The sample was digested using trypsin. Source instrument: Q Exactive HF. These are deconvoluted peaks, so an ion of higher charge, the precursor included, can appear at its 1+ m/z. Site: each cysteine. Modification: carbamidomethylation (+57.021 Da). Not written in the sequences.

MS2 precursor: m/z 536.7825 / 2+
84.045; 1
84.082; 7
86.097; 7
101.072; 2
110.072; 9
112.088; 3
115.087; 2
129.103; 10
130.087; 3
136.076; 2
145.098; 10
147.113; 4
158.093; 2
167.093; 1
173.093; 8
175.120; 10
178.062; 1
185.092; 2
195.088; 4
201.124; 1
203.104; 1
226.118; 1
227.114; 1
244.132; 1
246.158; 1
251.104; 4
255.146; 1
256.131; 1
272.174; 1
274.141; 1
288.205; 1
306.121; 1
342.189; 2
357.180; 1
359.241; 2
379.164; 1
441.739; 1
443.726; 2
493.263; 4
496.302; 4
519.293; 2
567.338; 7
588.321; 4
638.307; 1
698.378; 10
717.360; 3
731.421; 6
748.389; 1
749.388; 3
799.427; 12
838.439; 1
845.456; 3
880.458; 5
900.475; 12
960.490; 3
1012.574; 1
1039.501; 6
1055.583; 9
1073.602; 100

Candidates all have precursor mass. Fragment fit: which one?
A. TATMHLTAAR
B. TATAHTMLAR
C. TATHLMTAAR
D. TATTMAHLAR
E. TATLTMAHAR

D.

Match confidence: 0.99
Assignments: 86.10 is imm. L/I, 110.07 is imm. H, 112.09 is imm. R-NH3, 145.10 is a2, 158.09 is y1-NH3, 173.09 is b2, 175.12 is y1, 246.16 is y2, 256.13 is b3-H2O, 274.14 is b3, 357.18 is b4-H2O, 359.24 is y3, 441.74 is y8-H2O++, 496.30 is y4, 567.34 is y5, 698.38 is y6, 799.43 is y7, 900.48 is y8